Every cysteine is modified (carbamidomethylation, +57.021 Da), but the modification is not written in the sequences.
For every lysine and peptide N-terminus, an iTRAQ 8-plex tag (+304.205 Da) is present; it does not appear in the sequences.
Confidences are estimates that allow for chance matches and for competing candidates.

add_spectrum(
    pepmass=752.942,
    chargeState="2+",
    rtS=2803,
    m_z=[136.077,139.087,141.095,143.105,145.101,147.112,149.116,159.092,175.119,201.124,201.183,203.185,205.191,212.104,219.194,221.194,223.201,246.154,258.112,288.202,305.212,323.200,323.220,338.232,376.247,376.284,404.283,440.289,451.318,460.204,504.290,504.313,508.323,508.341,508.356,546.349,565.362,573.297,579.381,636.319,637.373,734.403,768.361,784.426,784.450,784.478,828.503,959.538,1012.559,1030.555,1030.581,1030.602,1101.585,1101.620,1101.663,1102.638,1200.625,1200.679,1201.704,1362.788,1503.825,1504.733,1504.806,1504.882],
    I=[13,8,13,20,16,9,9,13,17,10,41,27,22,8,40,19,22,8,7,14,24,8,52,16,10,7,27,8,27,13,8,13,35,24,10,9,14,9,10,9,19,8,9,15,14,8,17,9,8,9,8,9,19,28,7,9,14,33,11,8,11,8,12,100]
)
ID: VAAMGILQELR
Posterior probability: 0.99
Modified residues: only the fixed ones
Monoisotopic mass: 1503.8750 Da
Intensity explained: 29%
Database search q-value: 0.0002
Protein: Myosin IG (MYO1G, A0ABI7XAK1)
Location: 869-879
Fragment assignments:
175.119: y1
288.202: y2
305.212: cleaved tag
376.284: a1
404.283: b1
546.349: b3
734.403: b5
828.503: y7
959.538: y8
1012.559: y9-H2O
1030.581: y9
1101.620: y10
1200.679: b9-NH3
1504.882: precursor

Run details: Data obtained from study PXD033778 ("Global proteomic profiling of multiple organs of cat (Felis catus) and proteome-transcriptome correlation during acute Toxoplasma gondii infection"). Organism of origin: Felis catus. Peptides were produced with trypsin as the protease. The experiment used TripleTOF 5600 as its mass spectrometer.